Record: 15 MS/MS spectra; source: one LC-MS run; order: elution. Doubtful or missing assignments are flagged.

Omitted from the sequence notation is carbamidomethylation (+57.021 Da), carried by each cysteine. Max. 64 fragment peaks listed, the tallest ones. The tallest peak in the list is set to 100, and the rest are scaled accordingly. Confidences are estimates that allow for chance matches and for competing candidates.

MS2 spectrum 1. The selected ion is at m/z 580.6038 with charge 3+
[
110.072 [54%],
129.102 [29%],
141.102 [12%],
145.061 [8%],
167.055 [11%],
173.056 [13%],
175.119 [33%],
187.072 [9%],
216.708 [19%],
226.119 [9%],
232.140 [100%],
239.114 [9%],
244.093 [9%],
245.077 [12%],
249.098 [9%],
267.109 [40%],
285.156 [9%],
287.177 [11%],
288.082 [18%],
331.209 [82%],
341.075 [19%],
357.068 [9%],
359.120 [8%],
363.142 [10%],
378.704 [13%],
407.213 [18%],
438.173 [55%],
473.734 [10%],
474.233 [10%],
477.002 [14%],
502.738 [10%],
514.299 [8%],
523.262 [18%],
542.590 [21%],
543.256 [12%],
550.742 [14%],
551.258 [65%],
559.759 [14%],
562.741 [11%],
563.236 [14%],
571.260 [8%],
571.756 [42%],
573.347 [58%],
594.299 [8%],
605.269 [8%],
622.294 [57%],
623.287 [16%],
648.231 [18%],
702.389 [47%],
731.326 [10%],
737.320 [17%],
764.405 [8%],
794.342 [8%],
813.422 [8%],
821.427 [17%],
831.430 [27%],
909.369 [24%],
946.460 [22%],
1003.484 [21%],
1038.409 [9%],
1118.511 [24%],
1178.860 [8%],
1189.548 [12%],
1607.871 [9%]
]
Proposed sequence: HENGLAN[+0.9840]GDEEK[+114.0429]VGR
Posterior probability: 90%
Not ruled out: -
Mods: deamidation on N7 and a diglycine remnant of ubiquitin on K12 | Elemental formula: C69H110N24O29 | Monoisotopic mass: 1738.7871 Da
Peaks accounted for: 110.07: imm. H, 145.06: int(N[+0.9840]G-28), 173.06: int(N[+0.9840]G), 175.12: y1, 187.07: int(AN[+0.9840]), 232.14: y2, 239.11: a2, 244.09: int(EN), 245.08: int(DE), 249.10: b2-18, 267.11: b2, 285.16: int(NGL), 287.18: y4^2, 288.08: int(N[+0.9840]GD), 331.21: y3, 359.12: int(AN[+0.9840]GD), 363.14: b3-18, 407.21: y6-18^2, 438.17: b4, 473.73: y7^2, 474.23: y7^2 iso1, 523.26: a5, 551.26: b5, 559.76: y9^2, 573.35: y4, 594.30: a6, 605.27: b6-17, 622.29: b6, 702.39: y5, 737.32: b7, 794.34: b8, 813.42: y6-18, 831.43: y6, 909.37: b9, 946.46: y7, 1003.48: y8, 1038.41: b10, 1118.51: y9, 1189.55: y10

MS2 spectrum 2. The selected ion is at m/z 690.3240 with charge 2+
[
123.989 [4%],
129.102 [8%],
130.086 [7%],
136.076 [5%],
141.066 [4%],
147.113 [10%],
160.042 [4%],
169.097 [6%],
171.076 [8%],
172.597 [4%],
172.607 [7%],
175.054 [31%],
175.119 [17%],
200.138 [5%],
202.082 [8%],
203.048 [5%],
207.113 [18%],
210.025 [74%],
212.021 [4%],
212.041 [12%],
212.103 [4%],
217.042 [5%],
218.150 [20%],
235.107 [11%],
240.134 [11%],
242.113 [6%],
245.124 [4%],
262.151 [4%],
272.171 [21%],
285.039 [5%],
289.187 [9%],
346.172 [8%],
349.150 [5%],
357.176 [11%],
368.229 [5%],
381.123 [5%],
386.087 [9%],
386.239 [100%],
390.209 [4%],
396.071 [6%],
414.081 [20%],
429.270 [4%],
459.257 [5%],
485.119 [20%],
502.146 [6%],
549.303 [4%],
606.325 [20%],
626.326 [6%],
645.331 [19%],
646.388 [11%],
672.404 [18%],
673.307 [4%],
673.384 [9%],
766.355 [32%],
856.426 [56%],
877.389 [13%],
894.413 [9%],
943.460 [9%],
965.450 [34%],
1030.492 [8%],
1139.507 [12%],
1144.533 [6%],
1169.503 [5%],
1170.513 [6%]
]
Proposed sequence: SFNSSPNPSAGASR as its M+1 isotope
Posterior probability: 99%
Not ruled out: -
Mods: none | Elemental formula: C56H87N19O22 | Monoisotopic mass: 1377.6273 Da
Peaks accounted for: 175.12: y1, 207.11: a2, 235.11: b2, 245.12: y2-17, 262.15: y2, 349.15: b3, 390.21: y4, 645.33: y7, 856.43: y9, 943.46: y10, 1030.49: y11, 1144.53: y12

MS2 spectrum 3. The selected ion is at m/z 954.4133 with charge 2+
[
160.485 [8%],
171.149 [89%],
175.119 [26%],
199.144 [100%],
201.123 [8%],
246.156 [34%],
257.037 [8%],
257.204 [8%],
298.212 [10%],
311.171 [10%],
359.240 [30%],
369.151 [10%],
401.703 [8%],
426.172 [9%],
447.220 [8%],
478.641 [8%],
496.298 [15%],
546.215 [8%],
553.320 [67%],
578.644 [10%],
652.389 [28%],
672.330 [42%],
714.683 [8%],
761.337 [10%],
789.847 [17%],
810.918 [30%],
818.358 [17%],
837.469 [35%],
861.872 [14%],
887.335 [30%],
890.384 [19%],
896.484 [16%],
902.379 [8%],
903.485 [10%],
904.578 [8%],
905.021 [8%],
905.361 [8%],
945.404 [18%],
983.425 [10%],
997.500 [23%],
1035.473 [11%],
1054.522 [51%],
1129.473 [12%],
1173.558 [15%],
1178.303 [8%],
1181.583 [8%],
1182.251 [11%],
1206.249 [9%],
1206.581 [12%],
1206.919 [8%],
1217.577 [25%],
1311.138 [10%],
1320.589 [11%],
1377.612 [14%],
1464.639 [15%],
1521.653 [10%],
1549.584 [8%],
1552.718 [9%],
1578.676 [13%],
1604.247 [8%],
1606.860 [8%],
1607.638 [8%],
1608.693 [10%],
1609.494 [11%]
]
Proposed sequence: GAGSGGGSCYGCGQVGHLAR
Posterior probability: 99%
Not ruled out: -
Mods: only the fixed ones | Elemental formula: C75H118N28O27S2 | Monoisotopic mass: 1906.8163 Da
Peaks accounted for: 175.12: y1, 246.16: y2, 359.24: y3, 369.15: b6-18, 426.17: b7-18, 496.30: y4, 553.32: y5, 652.39: y6, 761.34: y14^2, 789.85: y15^2, 818.36: y16^2, 837.47: y8, 861.87: y17^2, 890.38: y18^2, 945.40: precursor-18^2, 997.50: y9, 1054.52: y10, 1217.58: y11, 1377.61: y12, 1464.64: y13, 1521.65: y14, 1549.58: b17, 1578.68: y15

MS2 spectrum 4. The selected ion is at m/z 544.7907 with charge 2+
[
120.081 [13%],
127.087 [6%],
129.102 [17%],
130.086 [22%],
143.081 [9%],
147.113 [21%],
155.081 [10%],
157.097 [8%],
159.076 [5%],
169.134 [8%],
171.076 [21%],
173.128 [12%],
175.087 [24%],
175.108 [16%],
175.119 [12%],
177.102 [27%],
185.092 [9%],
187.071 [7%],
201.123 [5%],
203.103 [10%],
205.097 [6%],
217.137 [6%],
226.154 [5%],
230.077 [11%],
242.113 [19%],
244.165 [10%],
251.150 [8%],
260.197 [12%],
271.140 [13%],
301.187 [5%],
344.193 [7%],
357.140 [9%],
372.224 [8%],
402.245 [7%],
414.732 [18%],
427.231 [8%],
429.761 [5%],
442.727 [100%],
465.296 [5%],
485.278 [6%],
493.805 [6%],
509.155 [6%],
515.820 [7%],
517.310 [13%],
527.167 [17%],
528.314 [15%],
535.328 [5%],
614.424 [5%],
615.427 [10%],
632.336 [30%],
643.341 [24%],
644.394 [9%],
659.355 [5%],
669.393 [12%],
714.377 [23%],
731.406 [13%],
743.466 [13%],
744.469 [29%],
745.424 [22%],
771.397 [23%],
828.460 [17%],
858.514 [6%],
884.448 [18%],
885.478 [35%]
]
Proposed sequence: TTGPVDQLTR as its M+1 isotope
Posterior probability: 99%
Not ruled out: -
Mods: none | Elemental formula: C45H78N14O17 | Monoisotopic mass: 1086.5669 Da
Peaks accounted for: 175.11: a2, 175.12: y1, 185.09: b2-18, 203.10: b2, 242.11: b3-18, 372.22: y3-17, 414.73: y7^2, 517.31: y4, 632.34: y5, 714.38: y6-17, 731.41: y6, 828.46: y7, 885.48: y8

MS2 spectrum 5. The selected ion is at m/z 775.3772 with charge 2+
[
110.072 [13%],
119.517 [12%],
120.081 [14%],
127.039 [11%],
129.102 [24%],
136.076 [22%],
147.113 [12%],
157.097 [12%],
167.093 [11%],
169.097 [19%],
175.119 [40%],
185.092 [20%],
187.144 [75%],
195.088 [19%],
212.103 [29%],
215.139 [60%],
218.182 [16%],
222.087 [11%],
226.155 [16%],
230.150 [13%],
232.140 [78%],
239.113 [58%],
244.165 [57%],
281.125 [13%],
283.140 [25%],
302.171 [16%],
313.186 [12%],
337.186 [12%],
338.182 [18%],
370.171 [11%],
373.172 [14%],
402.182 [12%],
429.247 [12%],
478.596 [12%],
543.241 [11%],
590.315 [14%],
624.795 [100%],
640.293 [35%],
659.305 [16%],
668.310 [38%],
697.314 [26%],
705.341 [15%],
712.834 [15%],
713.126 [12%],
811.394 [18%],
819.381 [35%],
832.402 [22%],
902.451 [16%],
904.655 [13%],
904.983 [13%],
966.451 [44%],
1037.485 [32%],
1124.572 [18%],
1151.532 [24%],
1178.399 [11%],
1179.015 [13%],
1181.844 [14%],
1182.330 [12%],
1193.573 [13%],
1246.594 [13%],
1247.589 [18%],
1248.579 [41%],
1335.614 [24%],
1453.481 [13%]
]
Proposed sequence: TLSPNAFNN[+0.9840]GSTTPK
Posterior probability: 98%
Not ruled out: -
Mods: deamidation on N9 | Elemental formula: C66H104N18O25 | Monoisotopic mass: 1548.7420 Da
Peaks accounted for: 120.08: imm. F, 129.10: y1-18, 147.11: y1, 157.10: int(SP-28), 185.09: int(SP), 187.14: a2, 212.10: int(PN), 215.14: b2, 226.16: y2-18, 244.17: y2, 283.14: int(PNA), 302.17: b3, 370.17: int(SPNA), 590.32: y6, 624.80: y12^2, 659.31: y13-18^2, 668.31: y13^2, 705.34: y7, 819.38: y8, 966.45: y9, 1037.49: y10, 1151.53: y11, 1248.58: y12, 1335.61: y13

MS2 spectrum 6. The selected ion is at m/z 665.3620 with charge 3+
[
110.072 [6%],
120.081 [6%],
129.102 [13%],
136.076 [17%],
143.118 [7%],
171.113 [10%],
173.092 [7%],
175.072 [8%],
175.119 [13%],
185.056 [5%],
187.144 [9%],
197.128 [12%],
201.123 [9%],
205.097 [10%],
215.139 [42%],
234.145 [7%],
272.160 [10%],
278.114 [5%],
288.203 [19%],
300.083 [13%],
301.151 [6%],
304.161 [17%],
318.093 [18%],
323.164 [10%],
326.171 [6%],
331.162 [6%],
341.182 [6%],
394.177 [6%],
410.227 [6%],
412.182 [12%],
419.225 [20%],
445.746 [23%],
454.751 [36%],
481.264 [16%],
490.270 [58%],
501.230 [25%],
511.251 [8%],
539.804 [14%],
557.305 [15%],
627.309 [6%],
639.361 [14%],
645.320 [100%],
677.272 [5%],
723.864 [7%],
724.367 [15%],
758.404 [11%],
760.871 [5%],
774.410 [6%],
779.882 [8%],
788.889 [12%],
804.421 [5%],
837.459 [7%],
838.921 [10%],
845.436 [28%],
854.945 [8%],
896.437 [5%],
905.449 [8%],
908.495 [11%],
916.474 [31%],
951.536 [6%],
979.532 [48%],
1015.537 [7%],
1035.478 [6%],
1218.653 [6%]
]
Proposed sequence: TNRPVAPTAAVASLPEGQSK
Posterior probability: 99%
Not ruled out: -
Mods: none | Elemental formula: C85H144N26O29 | Monoisotopic mass: 1993.0593 Da
Peaks accounted for: 129.10: y1-18, 143.12: int(VA-28), 171.11: int(VA), 173.09: y3-17^2, 197.13: int(PV), 201.12: int(SL), 234.15: y2, 272.16: int(ASL), 323.16: y6^2, 341.18: int(APTA), 410.23: b8-18^2, 412.18: int(PEGQ), 419.23: y4, 445.75: b9-18^2, 454.75: b9^2, 481.26: b10-18^2, 490.27: b10^2, 539.80: b11^2, 627.31: y6-18, 639.36: b6, 645.32: y6, 758.40: y7, 837.46: b8, 845.44: y8, 908.50: b9, 916.47: y9, 951.54: a10, 979.53: b10, 1015.54: y10, 1218.65: b13-18

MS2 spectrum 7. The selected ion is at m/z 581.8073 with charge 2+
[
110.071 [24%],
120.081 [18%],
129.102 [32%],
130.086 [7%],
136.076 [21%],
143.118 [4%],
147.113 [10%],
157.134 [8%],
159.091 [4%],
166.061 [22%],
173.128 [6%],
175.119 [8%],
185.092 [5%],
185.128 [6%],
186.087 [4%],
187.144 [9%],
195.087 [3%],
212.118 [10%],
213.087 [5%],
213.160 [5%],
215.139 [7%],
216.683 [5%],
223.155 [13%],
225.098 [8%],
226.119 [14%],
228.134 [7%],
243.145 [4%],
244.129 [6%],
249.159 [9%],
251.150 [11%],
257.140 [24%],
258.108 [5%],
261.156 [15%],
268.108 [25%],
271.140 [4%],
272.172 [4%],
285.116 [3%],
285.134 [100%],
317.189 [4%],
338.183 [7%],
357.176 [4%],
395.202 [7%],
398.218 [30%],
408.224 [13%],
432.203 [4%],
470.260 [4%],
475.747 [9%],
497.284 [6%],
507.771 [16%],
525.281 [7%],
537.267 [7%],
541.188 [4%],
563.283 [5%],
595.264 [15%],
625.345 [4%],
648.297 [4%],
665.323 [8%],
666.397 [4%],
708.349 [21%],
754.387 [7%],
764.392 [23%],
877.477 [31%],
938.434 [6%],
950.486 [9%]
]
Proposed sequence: FHIVQEFNK as its M+1 isotope
Posterior probability: 99%
Not ruled out: -
Mods: none | Elemental formula: C55H80N14O14 | Monoisotopic mass: 1160.5978 Da
Peaks accounted for: 110.07: imm. H, 120.08: imm. F, 129.10: y1-18, 130.09: y1-17, 147.11: y1, 213.16: int(IV), 223.16: int(HI-28), 228.13: int(VQ), 243.15: y2-18, 244.13: y2-17, 251.15: int(HI), 257.14: a2, 258.11: int(QE), 261.16: y2, 285.13: b2, 357.18: int(VQE), 398.22: b3, 408.22: y3, 470.26: int(IVQE), 497.28: b4, 507.77: y8^2, 537.27: y4, 625.35: b5, 648.30: y5-17, 665.32: y5, 754.39: b6, 764.39: y6, 877.48: y7

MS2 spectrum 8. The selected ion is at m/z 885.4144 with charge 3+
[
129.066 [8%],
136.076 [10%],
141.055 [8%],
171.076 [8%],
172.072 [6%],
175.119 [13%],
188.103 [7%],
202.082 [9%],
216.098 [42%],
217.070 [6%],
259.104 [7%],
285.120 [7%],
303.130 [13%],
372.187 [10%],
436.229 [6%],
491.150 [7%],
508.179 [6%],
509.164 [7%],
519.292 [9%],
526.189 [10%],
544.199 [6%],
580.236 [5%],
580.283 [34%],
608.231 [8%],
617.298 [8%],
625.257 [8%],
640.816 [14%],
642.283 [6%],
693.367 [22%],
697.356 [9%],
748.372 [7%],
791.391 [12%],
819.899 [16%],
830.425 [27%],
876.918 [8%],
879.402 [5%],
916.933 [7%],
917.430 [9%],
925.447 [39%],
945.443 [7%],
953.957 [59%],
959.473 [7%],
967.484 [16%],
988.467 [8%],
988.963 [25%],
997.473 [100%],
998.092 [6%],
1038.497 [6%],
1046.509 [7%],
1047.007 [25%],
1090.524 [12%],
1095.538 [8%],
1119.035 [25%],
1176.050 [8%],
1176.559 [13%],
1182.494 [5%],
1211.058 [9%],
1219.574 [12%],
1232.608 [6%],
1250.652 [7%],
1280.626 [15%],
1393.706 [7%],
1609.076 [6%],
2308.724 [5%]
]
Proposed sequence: TNSNGSVSGPNGGMLGQQHHLGSFNR as its M+1 isotope
Posterior probability: 99%
Not ruled out: -
Mods: none | Elemental formula: C108H169N39O38S | Monoisotopic mass: 2652.2211 Da
Peaks accounted for: 172.07: int(NG), 175.12: y1, 188.10: a2, 202.08: int(NS), 216.10: b2, 259.10: int(SNG), 285.12: b3-18, 303.13: b3, 436.23: y3, 544.20: b6-17, 580.28: y5, 640.82: y11^2, 642.28: b7-18, 693.37: y6, 697.36: y12^2, 791.39: y14^2, 819.90: y15^2, 830.43: y7, 876.92: y16^2, 879.40: precursor-17^3, 916.93: y17-17^2, 917.43: y17-17^2 iso1, 925.45: y17^2, 945.44: y18-17^2, 953.96: y18^2, 967.48: y8, 988.47: y19-18^2, 988.96: y19-17^2, 997.47: y19^2, 1038.50: y20-17^2, 1047.01: y20^2, 1090.52: y21^2, 1095.54: y9, 1119.04: y22^2, 1176.05: y23^2, 1176.56: y23^2 iso1, 1211.06: y24-17^2, 1219.57: y24^2, 1280.63: y11, 1393.71: y12

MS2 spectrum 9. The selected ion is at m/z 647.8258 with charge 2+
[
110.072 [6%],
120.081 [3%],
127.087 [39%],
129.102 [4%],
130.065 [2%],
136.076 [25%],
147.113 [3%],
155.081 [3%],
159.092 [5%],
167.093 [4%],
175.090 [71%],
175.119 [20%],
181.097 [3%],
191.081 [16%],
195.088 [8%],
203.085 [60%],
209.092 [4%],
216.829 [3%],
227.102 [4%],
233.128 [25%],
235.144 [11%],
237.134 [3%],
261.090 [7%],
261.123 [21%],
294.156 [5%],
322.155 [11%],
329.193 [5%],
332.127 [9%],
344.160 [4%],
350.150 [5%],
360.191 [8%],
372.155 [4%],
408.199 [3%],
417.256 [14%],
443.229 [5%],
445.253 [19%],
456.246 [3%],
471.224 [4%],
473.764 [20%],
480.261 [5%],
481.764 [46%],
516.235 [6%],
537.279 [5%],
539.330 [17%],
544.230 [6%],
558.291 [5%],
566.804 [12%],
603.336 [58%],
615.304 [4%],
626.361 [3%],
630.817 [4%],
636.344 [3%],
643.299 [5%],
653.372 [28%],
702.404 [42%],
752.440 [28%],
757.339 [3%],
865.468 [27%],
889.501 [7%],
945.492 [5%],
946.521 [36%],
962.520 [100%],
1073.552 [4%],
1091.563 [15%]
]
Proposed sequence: AMEPYVWK[+114.0429]R as its M+1 isotope
Posterior probability: 99%
Not ruled out: -
Mods: a diglycine remnant of ubiquitin on K8 | Elemental formula: C59H88N16O15S | Monoisotopic mass: 1292.6336 Da
Peaks accounted for: 136.08: imm. Y, 159.09: imm. W, 175.09: a2, 175.12: y1, 203.09: b2, 209.09: int(EP-18), 227.10: int(EP), 233.13: int(PY-28), 261.09: int(ME), 261.12: int(PY), 332.13: b3, 360.19: int(PYV), 417.26: y2, 481.76: y6^2, 537.28: y7-18^2, 603.34: y3, 702.40: y4, 865.47: y5, 945.49: y6-17, 962.52: y6, 1073.55: y7-18, 1091.56: y7

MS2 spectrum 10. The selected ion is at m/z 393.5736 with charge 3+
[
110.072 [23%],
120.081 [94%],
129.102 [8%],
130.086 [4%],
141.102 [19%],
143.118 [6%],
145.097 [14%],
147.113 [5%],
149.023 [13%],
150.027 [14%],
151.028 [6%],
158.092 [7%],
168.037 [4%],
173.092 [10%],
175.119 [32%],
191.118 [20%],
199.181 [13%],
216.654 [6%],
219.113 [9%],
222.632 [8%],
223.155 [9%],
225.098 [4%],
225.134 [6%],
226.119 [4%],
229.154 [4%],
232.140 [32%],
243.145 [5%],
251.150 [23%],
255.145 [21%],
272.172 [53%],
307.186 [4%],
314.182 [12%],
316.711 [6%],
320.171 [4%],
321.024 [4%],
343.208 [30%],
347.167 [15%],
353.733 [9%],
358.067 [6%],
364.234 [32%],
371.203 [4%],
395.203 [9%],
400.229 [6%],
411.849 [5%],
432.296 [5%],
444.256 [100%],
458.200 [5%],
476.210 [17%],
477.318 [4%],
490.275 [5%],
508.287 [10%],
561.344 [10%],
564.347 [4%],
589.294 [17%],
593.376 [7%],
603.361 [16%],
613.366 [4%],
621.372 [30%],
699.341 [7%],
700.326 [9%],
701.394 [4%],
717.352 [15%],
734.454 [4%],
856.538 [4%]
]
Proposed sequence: ILHLSGITAPR as its M+1 isotope
Posterior probability: 99%
Not ruled out: -
Mods: none | Elemental formula: C53H92N16O14 | Monoisotopic mass: 1176.6979 Da
Peaks accounted for: 110.07: imm. H, 145.10: int(TA-28), 158.09: y1-17, 173.09: int(TA), 175.12: y1, 199.18: a2, 222.63: y4^2, 223.16: int(LH-28), 251.15: int(LH), 255.15: y2-17, 272.17: y2, 343.21: y3, 364.23: b3, 395.20: int(HLSG), 444.26: y4, 477.32: b4, 564.35: b5, 593.38: a6, 603.36: b6-18, 621.37: b6, 701.39: y7, 734.45: b7

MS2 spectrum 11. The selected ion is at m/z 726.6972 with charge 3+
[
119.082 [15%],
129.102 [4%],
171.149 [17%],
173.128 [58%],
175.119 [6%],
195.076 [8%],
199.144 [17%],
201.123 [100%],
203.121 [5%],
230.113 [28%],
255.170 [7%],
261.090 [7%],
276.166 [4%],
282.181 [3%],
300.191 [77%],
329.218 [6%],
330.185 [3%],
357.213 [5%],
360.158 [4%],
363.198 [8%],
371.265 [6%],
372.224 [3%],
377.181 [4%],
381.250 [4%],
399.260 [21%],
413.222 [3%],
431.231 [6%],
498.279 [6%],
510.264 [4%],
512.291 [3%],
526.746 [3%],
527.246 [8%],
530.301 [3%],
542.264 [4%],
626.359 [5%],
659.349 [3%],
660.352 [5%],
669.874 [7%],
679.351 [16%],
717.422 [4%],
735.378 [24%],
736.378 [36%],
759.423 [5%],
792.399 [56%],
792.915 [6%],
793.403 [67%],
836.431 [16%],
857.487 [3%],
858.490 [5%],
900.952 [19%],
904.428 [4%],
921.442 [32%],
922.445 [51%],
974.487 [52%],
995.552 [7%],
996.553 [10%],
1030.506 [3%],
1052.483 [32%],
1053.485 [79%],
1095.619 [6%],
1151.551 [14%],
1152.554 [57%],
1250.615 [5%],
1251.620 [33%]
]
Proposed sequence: TQFESLNPRPQWATASTSR as its M+1 isotope
Posterior probability: 90%
Not ruled out: -
Mods: none | Elemental formula: C94H145N29O31 | Monoisotopic mass: 2176.0661 Da
Peaks accounted for: 175.12: y1, 230.11: b2, 360.16: b3-17, 363.20: y3, 377.18: b3, 679.35: y12^2, 736.38: y13^2, 792.92: y14^2, 836.43: y15^2, 900.95: y16^2, 974.49: y17^2

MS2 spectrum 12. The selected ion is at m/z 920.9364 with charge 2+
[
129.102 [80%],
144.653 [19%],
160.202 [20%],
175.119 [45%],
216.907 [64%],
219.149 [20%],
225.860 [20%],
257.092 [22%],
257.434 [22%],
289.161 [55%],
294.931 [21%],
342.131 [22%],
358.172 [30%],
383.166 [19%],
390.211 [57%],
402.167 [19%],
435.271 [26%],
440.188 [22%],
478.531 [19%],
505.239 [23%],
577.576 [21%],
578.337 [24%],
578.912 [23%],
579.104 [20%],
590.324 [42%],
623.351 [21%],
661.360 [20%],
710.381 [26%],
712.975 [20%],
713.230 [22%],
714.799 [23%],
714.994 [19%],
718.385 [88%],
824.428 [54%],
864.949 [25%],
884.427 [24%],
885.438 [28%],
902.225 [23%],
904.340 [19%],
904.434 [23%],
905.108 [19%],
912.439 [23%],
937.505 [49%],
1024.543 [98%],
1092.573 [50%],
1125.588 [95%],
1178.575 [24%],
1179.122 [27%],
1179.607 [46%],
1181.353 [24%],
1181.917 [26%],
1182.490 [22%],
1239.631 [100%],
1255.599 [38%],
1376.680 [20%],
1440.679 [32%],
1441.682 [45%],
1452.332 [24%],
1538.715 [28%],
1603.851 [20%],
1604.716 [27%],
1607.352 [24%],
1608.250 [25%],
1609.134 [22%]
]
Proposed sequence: GGAGSAGGM[+15.9949]SGLGFGASLTGGR
Posterior probability: 90%
Not ruled out: -
Mods: oxidation on M9 | Elemental formula: C74H121N25O28S | Monoisotopic mass: 1839.8534 Da
Peaks accounted for: 175.12: y1, 289.16: y3, 383.17: b6-18, 390.21: y4, 440.19: b7-18, 590.32: y6, 661.36: y7, 718.39: y8, 1092.57: y12, 1179.61: y13, 1376.68: y16-64, 1440.68: y16, 1441.68: y16 iso1

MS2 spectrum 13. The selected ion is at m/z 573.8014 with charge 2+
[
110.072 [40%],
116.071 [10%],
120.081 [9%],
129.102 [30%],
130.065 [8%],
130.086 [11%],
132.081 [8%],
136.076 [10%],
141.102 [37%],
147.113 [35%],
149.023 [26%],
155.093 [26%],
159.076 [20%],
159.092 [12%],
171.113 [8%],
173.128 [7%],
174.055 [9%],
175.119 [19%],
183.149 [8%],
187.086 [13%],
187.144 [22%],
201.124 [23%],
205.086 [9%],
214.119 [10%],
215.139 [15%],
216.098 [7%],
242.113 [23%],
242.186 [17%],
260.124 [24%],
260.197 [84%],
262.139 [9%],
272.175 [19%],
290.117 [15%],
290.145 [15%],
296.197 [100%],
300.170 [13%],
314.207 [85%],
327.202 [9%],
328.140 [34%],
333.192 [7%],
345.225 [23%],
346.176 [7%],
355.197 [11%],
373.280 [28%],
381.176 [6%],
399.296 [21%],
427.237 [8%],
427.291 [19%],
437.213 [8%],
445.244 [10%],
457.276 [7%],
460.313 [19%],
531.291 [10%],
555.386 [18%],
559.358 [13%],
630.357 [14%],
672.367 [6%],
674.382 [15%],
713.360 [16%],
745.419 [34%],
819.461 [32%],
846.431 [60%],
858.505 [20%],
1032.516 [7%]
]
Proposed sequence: LWSEVADGIR as its M+1 isotope
Posterior probability: 85%
Not ruled out: -
Mods: none | Elemental formula: C51H80N14O16 | Monoisotopic mass: 1144.5877 Da
Peaks accounted for: 159.09: imm. W, 175.12: y1, 272.18: a2, 300.17: b2, 345.23: y3, 531.29: y5, 630.36: y6, 846.43: y8, 1032.52: y9

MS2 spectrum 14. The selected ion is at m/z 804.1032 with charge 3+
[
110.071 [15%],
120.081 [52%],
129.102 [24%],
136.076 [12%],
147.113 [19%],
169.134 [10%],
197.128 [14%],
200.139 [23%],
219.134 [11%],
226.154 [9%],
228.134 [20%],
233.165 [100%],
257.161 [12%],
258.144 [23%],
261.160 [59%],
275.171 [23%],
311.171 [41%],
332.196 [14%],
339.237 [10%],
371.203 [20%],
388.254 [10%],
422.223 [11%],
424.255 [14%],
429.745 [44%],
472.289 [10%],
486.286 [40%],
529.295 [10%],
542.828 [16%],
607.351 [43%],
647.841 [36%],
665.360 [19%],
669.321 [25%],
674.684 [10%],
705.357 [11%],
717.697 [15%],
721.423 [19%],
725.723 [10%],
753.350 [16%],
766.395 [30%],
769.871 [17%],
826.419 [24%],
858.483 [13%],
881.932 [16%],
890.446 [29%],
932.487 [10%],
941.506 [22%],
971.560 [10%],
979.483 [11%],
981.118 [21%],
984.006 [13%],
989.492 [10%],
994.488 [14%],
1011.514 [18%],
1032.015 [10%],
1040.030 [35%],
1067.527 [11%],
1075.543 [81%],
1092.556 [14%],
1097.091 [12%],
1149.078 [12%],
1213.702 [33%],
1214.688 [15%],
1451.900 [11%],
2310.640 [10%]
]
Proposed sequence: KPLPDAVHILEPK[+114.0429]EEAPVNIS
Posterior probability: 90%
Not ruled out: -
Mods: a diglycine remnant of ubiquitin on K13 | Elemental formula: C108H176N28O34 | Monoisotopic mass: 2409.2904 Da
Peaks accounted for: 110.07: imm. H, 219.13: y2, 226.15: b2, 311.17: int(PVN), 339.24: b3, 424.26: int(PVNI), 429.75: b8^2, 486.29: b9^2, 529.30: y5, 542.83: b10^2, 607.35: b11^2, 669.32: int(PK[+114.0429]EEA), 721.42: b7, 858.48: b8, 941.51: b16^2, 971.56: b9, 1213.70: b11

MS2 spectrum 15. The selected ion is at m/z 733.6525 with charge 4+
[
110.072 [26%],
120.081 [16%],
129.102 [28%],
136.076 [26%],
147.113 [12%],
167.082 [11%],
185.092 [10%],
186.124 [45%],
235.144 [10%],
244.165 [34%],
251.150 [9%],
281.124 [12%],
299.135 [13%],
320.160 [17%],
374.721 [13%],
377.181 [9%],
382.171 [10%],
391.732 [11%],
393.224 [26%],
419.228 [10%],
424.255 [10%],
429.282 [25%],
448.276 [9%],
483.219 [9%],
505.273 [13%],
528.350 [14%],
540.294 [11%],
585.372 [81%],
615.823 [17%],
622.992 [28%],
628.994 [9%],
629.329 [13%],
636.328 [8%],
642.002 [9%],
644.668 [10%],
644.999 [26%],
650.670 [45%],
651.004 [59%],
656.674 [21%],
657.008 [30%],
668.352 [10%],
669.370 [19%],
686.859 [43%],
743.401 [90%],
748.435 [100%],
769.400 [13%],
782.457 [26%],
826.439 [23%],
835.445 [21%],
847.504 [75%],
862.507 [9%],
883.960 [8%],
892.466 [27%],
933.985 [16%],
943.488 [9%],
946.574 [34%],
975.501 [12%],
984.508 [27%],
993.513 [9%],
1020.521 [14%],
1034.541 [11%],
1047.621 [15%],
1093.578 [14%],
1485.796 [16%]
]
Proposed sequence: [+43.0058]-VLHFQTPQVHAALPSNTTVVYGVGKPK
Posterior probability: 80%
Not ruled out: -
Peaks accounted for: 110.07: imm. H, 120.08: imm. F, 129.10: y1-18, 136.08: imm. Y, 147.11: y1, 167.08: int(PS-18), 185.09: int(PS), 186.12: int(GK), 244.17: y2, 251.15: int(LH), 281.12: int(PSN-18), 299.14: int(PSN), 320.16: int(VYG), 374.72: y7^2, 377.18: int(FQT), 393.22: b3, 419.23: int(VVYG), 424.26: y8^2, 429.28: y4, 528.35: y5, 540.29: b4, 585.37: y6, 615.82: b10^2, 628.99: b17^3, 629.33: b17^3 iso1, 668.35: b5, 686.86: b12^2, 743.40: b13^2, 748.44: y7, 769.40: b6, 826.44: b15-18^2, 835.45: b15^2, 847.50: y8, 883.96: b16-17^2, 892.47: b16^2, 933.99: b17-18^2, 946.57: y9, 984.51: b18-18^2, 993.51: b18^2, 1034.54: b19-17^2, 1047.62: y10, 1093.58: b9, 1485.80: b13

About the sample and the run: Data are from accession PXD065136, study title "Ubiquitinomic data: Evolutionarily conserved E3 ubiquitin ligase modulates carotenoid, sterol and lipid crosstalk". Derived from Phaffia rhodozyma. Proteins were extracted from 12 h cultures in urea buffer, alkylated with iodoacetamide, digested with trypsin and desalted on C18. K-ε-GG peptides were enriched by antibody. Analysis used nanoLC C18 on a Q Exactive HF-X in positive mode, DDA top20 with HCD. The sample: strain: CBS 6938; genotype: wild type; material: cells; time: 12 h culture; extract: K-ε-GG ubiquitin remnant peptide enrichment. The sample was digested using trypsin. How were the spectra acquired? On Q Exactive HF-X, using HCD.